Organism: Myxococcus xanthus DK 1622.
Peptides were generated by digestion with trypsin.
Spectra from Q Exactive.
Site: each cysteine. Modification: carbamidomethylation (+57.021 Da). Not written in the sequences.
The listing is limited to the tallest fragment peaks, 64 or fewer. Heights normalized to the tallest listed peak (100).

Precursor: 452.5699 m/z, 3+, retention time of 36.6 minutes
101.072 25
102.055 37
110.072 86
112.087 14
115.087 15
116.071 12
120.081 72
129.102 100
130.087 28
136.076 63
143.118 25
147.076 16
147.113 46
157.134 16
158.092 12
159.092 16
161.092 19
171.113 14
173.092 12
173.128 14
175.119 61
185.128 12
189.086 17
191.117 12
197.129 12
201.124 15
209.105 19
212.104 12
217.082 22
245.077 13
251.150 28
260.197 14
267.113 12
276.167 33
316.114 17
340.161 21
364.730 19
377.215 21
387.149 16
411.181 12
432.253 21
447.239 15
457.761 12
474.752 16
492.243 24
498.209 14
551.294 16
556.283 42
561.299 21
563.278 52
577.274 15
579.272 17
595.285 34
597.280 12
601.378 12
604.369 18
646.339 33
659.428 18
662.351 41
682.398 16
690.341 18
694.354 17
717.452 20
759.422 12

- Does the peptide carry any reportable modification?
  No reportable modification.

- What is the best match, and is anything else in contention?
  HADISAVVADTTR, 99%

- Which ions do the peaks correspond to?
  [(110.072, "immonium H"), (112.087, "immonium R-NH3"), (158.092, "y1-NH3"), (175.119, "y1"), (209.105, "b2"), (276.167, "y2"), (377.215, "y3"), (492.243, "y4"), (563.278, "y5"), (577.274, "b6-H2O"), (595.285, "b6"), (662.351, "y6"), (694.354, "b7")]

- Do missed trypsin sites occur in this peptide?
  No.

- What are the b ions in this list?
  b2, b6 and b7.